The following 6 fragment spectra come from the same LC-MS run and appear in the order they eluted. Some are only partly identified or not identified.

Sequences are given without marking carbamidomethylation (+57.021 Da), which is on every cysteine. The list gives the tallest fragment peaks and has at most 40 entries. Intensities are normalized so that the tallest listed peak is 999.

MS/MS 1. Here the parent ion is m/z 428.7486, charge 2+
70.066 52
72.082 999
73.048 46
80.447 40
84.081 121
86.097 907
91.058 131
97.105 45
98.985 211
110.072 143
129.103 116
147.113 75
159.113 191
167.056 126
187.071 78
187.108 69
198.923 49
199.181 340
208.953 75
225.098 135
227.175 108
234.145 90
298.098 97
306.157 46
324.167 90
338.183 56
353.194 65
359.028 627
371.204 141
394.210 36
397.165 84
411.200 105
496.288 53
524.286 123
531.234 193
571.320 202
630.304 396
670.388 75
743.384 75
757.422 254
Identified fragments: no assignments
Rank 1: unassigned

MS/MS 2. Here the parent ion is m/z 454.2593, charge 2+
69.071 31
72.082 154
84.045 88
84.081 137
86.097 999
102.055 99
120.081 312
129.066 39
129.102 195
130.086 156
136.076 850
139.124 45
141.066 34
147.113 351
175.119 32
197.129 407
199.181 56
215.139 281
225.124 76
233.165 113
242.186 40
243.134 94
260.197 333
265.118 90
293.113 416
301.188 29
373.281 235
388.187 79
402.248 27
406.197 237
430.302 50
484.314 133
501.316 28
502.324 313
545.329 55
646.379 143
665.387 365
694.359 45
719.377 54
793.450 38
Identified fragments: 147.113 -> y1, 260.197 -> y2, 373.281 -> y3, 502.324 -> y4, 665.387 -> y5, 243.134 -> b2, 406.197 -> b3, 129.102 -> y1-H2O, 130.086 -> y1-NH3, 242.186 -> y2-H2O, 484.314 -> y4-H2O, 225.124 -> b2-H2O, 388.187 -> b3-H2O, 102.055 -> a1, 215.139 -> a2, 265.118 -> int. YE-CO, 293.113 -> int. YE, 84.045 -> immonium E-H2O, 84.081 -> immonium K-NH3, 86.097 -> immonium L/I, 136.076 -> immonium Y
Rank 1: ELYELLK
Match confidence: high

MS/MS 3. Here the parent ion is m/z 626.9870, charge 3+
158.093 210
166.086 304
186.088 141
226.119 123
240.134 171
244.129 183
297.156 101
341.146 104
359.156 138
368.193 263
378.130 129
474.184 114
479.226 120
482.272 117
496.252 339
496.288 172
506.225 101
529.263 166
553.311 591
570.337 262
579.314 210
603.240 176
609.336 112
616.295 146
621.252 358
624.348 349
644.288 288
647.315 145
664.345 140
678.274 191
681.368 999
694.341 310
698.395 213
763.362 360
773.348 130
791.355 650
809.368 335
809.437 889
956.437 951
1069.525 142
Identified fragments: no assignments
Rank 1: unassigned
Some peaks fit a peptide that may have been co-isolated: NAKPAAQQIFDDKDGLF [z=3] - 166.086 -> y1, 186.088 -> b2, 482.272 -> b5, 553.311 -> b6, 579.314 -> y5, 681.368 -> b7, 694.341 -> y6, 809.368 -> y7, 956.437 -> y8, 1069.525 -> y9

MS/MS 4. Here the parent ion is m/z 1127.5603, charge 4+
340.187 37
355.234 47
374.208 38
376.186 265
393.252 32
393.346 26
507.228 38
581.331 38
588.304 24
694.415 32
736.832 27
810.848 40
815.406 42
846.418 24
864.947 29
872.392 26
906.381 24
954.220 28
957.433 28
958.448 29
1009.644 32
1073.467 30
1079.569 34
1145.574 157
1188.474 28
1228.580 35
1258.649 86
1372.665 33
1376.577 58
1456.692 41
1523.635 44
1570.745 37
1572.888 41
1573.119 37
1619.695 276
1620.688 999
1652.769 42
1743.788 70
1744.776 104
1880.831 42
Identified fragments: 393.252 -> y3, 1079.569 -> y9, 1743.788 -> y14, 872.392 -> y14^2+, 1880.831 -> y15, 355.234 -> b3, 581.331 -> b5, 694.415 -> b6
Rank 1: QIIPEIPIYVDSPMAVNATSIFQVHPECYDKETQEAFVK
Match confidence: low

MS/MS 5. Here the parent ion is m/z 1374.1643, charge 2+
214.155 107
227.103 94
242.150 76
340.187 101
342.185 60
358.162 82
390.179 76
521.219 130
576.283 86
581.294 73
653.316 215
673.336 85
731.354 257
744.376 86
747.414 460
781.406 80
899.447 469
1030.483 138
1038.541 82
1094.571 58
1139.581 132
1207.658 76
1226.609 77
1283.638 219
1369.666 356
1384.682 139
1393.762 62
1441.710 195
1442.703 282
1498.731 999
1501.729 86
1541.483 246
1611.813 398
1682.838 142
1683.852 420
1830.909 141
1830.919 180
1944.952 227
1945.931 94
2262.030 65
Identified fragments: no assignments
Rank 1: unknown
Some peaks fit a peptide that may have been co-isolated: QILEDAMDFALGGTGSTGSFPYGAALR [z=2] - 242.150 -> b2, 747.414 -> y7, 1038.541 -> y10, 1139.581 -> y11, 1226.609 -> y12, 1283.638 -> y13, 1384.682 -> y14, 1441.710 -> y15, 1498.731 -> y16, 1611.813 -> y17, 1944.952 -> y20

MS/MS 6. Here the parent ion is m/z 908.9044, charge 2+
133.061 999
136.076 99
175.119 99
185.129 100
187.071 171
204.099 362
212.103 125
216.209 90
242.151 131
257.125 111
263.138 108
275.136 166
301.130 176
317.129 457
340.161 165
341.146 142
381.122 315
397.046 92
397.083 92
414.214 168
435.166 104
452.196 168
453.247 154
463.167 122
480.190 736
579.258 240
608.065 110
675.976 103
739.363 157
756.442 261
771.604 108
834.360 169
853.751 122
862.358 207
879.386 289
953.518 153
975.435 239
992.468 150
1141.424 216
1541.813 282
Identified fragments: no assignments
Rank 1: no confident match

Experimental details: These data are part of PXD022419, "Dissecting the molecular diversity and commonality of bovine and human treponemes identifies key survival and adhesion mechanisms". Comparative genomics of bovine digital dermatitis treponemes, human treponemes and a bovine gastrointestinal treponeme, supported by shotgun proteomics of the sequenced strains grown in routine culture. Proteomes were used to confirm expression of genes unique to bovine strains, such as the phosphate utilisation cluster and the mannuronic acid sugar pathway. The sample: organism: Treponema phagedenis; material: cell pellet. Protein digestion was performed with trypsin. Spectra were acquired on Q Exactive.